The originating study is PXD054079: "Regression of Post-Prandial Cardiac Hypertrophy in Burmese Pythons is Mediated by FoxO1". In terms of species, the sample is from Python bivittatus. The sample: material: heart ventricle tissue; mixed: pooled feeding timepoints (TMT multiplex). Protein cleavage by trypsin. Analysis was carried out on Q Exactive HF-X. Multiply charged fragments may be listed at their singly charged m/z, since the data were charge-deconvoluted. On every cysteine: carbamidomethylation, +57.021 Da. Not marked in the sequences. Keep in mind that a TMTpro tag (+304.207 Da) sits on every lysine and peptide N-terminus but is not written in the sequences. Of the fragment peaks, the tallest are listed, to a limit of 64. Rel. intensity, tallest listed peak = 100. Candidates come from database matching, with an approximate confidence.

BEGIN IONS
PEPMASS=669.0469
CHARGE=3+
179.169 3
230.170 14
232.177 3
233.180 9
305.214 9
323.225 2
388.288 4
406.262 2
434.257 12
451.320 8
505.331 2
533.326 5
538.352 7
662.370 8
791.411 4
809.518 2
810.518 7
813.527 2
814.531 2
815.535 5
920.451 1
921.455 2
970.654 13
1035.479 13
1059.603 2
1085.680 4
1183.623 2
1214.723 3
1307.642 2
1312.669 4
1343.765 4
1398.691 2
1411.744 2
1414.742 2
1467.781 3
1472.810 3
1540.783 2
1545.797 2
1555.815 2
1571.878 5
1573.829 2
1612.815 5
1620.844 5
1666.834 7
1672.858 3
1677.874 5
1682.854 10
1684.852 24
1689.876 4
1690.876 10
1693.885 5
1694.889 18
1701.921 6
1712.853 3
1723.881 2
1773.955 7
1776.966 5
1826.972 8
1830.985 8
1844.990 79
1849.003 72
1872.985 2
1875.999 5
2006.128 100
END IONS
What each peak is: 451.320 (y(1)), 538.352 (y(2)), 970.654 (y(3)), 1085.680 (y(4)), 1214.723 (y(5)), 1343.765 (y(6)), 1472.810 (y(7)), 1571.878 (y(8)), 434.257 (b(1)), 533.326 (b(2)), 662.370 (b(3)), 791.411 (b(4)), 920.451 (b(5)), 1035.479 (b(6)), 1467.781 (b(7)), 406.262 (a(1)), 505.331 (a(2)), 305.214 (tag ion), 921.455 (b(5) iso1)
ID: EVEEEDKSK
Certainty: 99%
Mods: only the fixed ones | Chemical formula: C68[13C]21H148N14[15N]6O30 | Monoisotopic mass: 2004.1197 Da | Backbone bonds with an ion: 8 of 8 | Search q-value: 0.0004 | From protein: Hypoxia up-regulated protein 1 (HYOU1, A0A9F2RAI7) | Taxon: Python bivittatus | Measured neutral mass: 2004.119 Da | Stretches of unproven order: none